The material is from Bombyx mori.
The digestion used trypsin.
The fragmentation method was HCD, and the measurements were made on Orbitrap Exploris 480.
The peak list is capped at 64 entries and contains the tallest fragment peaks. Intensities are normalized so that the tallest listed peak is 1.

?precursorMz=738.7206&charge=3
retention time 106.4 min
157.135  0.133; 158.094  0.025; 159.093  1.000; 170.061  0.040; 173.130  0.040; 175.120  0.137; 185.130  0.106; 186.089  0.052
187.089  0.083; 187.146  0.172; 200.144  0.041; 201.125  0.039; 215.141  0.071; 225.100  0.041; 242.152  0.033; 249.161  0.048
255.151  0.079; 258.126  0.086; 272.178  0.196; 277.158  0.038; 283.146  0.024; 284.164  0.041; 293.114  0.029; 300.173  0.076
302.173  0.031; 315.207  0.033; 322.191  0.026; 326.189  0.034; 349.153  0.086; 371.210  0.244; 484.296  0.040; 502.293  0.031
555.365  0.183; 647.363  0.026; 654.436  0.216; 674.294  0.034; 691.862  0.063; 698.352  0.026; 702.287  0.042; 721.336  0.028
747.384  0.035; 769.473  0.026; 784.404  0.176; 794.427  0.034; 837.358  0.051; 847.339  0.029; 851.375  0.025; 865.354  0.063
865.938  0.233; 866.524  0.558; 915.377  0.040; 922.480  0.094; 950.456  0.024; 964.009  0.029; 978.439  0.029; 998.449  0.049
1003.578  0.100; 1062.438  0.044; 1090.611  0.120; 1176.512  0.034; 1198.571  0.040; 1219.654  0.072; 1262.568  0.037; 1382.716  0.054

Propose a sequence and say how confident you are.
LAWLYGQYESHPDVPLGIR
Confidence: 99%
Alternatives: nothing close

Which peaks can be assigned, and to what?
175.12 -> y_1, 555.37 -> y_5, 654.44 -> y_6, 866.52 -> y_8, 1003.58 -> y_9, 502.29 -> y_9^2+, 1090.61 -> y_10, 1219.65 -> y_11, 1382.72 -> y_12, 691.86 -> y_12^2+, 784.40 -> y_14^2+, 865.94 -> y_15^2+, 922.48 -> y_16^2+, 185.13 -> b_2, 371.21 -> b_3, 484.30 -> b_4, 647.36 -> b_5, 158.09 -> y_1-NH3, 747.38 -> y_13-NH3^2+, 157.14 -> a_2, 186.09 -> int. GQ, 225.10 -> int. SH, 249.16 -> int. LY-CO, 258.13 -> int. AW, 272.18 -> int. WL-CO, 277.16 -> int. LY, 293.11 -> int. YE, 300.17 -> int. WL, 349.15 -> int. YGQ, 159.09 -> imm W

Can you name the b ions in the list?
b2, b3, b4 and b5.

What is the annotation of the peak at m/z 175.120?
The peak at m/z 175.120 belongs to y_1, i.e. the last residue (R), charge 1+.